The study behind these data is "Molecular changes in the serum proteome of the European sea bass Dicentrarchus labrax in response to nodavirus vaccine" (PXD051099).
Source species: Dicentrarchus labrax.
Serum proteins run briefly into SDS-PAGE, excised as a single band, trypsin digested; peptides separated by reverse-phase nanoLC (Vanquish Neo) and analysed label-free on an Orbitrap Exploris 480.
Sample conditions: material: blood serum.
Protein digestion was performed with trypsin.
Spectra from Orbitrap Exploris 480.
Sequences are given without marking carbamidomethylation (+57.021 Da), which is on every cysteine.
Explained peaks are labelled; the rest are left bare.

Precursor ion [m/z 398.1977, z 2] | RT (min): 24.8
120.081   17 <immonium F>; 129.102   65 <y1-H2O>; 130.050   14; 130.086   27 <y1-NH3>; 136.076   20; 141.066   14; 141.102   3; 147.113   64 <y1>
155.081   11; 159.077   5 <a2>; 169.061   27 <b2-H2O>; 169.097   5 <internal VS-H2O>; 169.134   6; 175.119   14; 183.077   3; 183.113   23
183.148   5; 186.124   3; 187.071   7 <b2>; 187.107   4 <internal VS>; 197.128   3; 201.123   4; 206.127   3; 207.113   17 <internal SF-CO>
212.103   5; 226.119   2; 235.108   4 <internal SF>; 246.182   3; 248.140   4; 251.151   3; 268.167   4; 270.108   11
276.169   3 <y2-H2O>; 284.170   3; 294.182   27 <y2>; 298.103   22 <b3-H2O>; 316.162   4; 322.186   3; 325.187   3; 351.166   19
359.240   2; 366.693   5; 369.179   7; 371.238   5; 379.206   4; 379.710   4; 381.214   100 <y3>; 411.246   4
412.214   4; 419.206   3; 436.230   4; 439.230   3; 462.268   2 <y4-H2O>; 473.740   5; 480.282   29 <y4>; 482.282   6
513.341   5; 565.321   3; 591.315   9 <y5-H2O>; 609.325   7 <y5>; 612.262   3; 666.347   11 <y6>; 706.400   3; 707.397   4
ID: EGEVSFK
How sure: 0.99
Lower-ranked matches: none
Modified residues: none | Calculated monoisotopic mass: 794.3810 Da | Precursor error: -0.2 ppm | Share of listed intensity explained: 63% | Backbone bonds with an ion: 6 of 6 | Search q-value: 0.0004 | Precursor neutral mass: 794.381 Da | Termini: one end was not made by the enzyme | Order not fixed by the main ion series: none